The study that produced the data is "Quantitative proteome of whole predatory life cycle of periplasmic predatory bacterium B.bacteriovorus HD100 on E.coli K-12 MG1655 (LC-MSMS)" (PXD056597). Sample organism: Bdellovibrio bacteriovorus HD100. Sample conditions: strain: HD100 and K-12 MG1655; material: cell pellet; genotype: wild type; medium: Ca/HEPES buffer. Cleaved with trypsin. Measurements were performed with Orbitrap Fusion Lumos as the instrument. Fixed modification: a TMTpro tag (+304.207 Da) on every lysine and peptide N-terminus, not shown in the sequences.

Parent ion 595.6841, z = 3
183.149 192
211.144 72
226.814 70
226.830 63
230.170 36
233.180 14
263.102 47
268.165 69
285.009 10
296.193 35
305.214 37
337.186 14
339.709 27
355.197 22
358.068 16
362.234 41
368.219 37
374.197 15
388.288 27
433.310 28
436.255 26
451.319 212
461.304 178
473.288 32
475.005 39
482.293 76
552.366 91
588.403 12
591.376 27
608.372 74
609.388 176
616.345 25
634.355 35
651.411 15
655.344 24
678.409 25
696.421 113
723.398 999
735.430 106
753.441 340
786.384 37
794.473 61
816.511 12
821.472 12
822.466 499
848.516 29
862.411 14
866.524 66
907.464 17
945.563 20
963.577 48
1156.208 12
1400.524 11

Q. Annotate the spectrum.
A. y1 +K = 451.319 | y2 +T = 552.366 | y3 +G = 609.388 | y4 +S = 696.421 | y5 +G = 753.441 | y6 +I = 866.524 | y7 +P = 963.577 | y7 2+ = 482.293 | b1 +G = 362.234 | b2 +V = 461.304 | b3 +F = 608.372 | b4 +D = 723.398 | b5 +V = 822.466 | y3-H2O = 591.376 | y3-H2O 2+ = 296.193 | y4-H2O = 678.409 | y4-H2O 2+ = 339.709 | y5-H2O = 735.430 | y5-H2O 2+ = 368.219 | y6-H2O = 848.516 | y7-H2O = 945.563 | y7-H2O 2+ = 473.288 | a2 = 433.310 | a5 = 794.473 | int(PI-CO) = 183.149 | int(PI) = 211.144 | int(FD) = 263.102 | int(PIG) = 268.165 | int(PIGS) = 355.197 | whole tag = 305.214

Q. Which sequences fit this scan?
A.
1) GVFDVPIGSGTK | near certain, 99%

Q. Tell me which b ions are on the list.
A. b1, b2, b3, b4 and b5.

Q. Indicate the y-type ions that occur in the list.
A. y1, y2, y3, y4, y5, y6 and y7.

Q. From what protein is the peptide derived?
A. Cell wall surface anchor family protein (Bd3266, Q6MIA1), residues 75 to 86 (not unique: other genes encoding it, 3).